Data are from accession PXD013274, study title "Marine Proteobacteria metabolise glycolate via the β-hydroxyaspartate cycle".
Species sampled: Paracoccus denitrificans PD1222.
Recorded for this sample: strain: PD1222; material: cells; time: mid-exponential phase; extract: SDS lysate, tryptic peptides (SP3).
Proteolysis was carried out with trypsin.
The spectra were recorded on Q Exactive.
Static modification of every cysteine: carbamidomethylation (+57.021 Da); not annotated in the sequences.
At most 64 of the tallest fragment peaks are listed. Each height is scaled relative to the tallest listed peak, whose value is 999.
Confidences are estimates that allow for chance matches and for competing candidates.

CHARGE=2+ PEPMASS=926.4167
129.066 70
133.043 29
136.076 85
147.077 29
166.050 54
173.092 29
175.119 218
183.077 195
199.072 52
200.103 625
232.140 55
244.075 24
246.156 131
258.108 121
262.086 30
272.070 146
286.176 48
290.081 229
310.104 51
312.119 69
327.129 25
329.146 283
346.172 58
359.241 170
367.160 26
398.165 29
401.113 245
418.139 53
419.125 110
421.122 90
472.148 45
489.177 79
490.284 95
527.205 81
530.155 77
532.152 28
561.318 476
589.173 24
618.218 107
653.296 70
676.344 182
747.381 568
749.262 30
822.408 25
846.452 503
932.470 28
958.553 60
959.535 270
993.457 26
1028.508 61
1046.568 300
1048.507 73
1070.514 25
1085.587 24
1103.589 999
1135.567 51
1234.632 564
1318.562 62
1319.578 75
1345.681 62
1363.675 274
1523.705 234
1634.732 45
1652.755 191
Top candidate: AQECEMGSLVADAMLAR
Certainty: 0.90
Mods: only the fixed ones | Calculated mass: 1850.8325 Da | Precursor error: -7.4 ppm | Protein match: 5'-Nucleotidase domain protein (Pden_2882, A1B622) | Order taken from the database: A1-Q2
Peak identities:
133.04,Imm-C(cam)
175.12,y1
183.08,b2-NH3
200.10,b2
246.16,y2
258.11,QE internal
262.09,EC-CO internal
272.07,EC-H2O internal
290.08,EC internal
312.12,b3-NH3
329.15,b3
359.24,y3
401.11,ECE-H2O internal
418.14,QEC internal
419.13,ECE internal
421.12,CEM internal
472.15,b4-NH3
489.18,b4
490.28,y4
561.32,y5
618.22,b5
676.34,y6
747.38,y7
749.26,b6
846.45,y8
959.54,y9
1046.57,y10
1085.59,y11-H2O
1103.59,y11
1234.63,y12
1363.68,y13
1523.71,y14
1634.73,y15-H2O
1652.76,y15